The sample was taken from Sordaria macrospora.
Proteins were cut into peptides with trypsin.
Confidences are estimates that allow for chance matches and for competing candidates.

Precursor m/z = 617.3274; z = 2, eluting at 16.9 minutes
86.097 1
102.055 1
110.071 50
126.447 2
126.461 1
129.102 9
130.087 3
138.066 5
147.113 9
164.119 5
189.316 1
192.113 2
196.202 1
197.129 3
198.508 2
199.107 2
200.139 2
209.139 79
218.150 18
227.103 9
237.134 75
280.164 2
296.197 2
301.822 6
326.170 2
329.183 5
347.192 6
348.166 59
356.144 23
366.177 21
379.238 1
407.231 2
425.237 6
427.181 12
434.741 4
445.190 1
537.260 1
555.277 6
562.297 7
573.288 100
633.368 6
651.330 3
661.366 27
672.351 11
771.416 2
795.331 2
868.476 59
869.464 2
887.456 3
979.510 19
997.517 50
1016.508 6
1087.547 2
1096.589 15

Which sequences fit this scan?
HVEPVVPEEAK
How sure: 99%
Could also be: n/a

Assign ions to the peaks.
147.11 y(1); 218.15 y(2); 347.19 y(3); 573.29 y(5); 672.35 y(6); 771.42 y(7); 868.48 y(8); 434.74 y(8)++; 997.52 y(9); 1096.59 y(10); 237.13 b(2); 366.18 b(3); 562.30 b(5); 661.37 b(6); 887.46 b(8); 1016.51 b(9); 1087.55 b(10); 129.10 y(1)-H2O; 130.09 y(1)-NH3; 200.14 y(2)-H2O; 329.18 y(3)-H2O; 555.28 y(5)-H2O; 979.51 y(9)-H2O; 348.17 b(3)-H2O; 209.14 a(2); 633.37 a(6); 197.13 internal PV; 199.11 internal EP-CO; 227.10 internal EP; 296.20 internal PVV; 326.17 internal VEP; 356.14 internal PEE; 425.24 internal VEPV; 427.18 internal PEEA; 651.33 internal PVVPEE; 102.06 Imm-E; 110.07 Imm-H

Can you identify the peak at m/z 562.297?
That's b(5) at m/z 562.297, in other words the first 5 residues (HVEPV), charge 1+.

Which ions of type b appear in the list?
b2, b3, b5, b6, b8, b9 and b10.

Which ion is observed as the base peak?
m/z 573.288 is due to y(5), that is, the last 5 residues (PEEAK), charge 1+.

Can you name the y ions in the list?
y1, y2, y3, y5, y6, y7, y8, y9 and y10.